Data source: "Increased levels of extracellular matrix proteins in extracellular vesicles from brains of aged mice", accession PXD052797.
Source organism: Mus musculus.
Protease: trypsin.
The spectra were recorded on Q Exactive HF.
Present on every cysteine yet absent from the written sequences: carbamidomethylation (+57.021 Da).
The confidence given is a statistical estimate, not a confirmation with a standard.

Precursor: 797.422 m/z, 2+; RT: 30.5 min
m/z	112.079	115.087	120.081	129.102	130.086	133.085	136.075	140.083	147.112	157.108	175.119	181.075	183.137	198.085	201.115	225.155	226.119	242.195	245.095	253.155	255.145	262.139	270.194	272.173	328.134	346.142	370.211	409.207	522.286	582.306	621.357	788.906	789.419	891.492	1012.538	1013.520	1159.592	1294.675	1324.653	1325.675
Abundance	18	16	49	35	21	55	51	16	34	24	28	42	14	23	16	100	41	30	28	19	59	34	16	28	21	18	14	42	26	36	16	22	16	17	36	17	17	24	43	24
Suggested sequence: RIPQSTLSEFYPR (90%)
Calculated mass: 1592.8311 Da | Bond coverage: 4 of 12 | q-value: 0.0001 | Taxon: Mus musculus | Observed mass: 1592.829 Da
Assignments: 255.145 -> y2-17; 136.075 -> imm. Y; 120.081 -> imm. F; 1324.653 -> y11; 582.306 -> y4; 1012.538 -> b9; 242.195 -> a2; 175.119 -> y1; 272.173 -> y2; 157.108 -> y1-18; 788.906 -> p-17^2; 270.194 -> b2